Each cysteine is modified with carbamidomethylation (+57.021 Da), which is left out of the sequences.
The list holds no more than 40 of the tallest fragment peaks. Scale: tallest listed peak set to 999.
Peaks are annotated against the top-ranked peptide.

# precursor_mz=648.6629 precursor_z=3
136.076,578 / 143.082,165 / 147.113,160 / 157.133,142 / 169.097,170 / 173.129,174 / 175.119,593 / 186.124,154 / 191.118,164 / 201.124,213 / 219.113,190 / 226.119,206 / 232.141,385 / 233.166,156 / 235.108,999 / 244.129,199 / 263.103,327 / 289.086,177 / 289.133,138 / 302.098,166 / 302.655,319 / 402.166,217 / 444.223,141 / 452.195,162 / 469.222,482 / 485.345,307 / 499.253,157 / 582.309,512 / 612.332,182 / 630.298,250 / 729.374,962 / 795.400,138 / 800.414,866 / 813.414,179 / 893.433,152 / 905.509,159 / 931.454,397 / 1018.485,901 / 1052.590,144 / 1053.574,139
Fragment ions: 136.08 -> imm. Y, 169.10 -> internal PA, 173.13 -> internal SL-CO, 175.12 -> y1, 191.12 -> internal AF-CO, 201.12 -> internal SL, 219.11 -> internal AF, 226.12 -> b2-H2O, 244.13 -> b2, 289.13 -> y2-NH3, 452.20 -> y3-NH3, 469.22 -> y3, 499.25 -> b5, 582.31 -> y4, 612.33 -> b6, 729.37 -> y5, 795.40 -> b8-H2O, 800.41 -> y6, 813.41 -> b8, 931.45 -> y7, 1018.49 -> y8
Best candidate: DKSPALNSLSMAFIYMR (99%)
Modifications: none | Calculated mass: 1942.9645 Da | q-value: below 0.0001 | Protein: WW domain binding protein 2 (EmuJ_000689500, A0A068YAR9) | Species: Echinococcus multilocularis | Residues whose order the peaks leave open: D1-K2, S3-A5, N7-S8, Y15-M16

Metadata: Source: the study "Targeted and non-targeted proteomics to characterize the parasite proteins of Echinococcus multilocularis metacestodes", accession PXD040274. The biological material was derived from Echinococcus multilocularis. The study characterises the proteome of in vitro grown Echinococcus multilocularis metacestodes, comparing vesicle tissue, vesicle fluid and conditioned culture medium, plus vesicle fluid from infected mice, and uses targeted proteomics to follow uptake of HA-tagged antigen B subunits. The sample: material: metacestode vesicle tissue; method: nanoLC C18, Q Exactive, data-dependent label-free. For digestion, trypsin was used. Frag. method: HCD.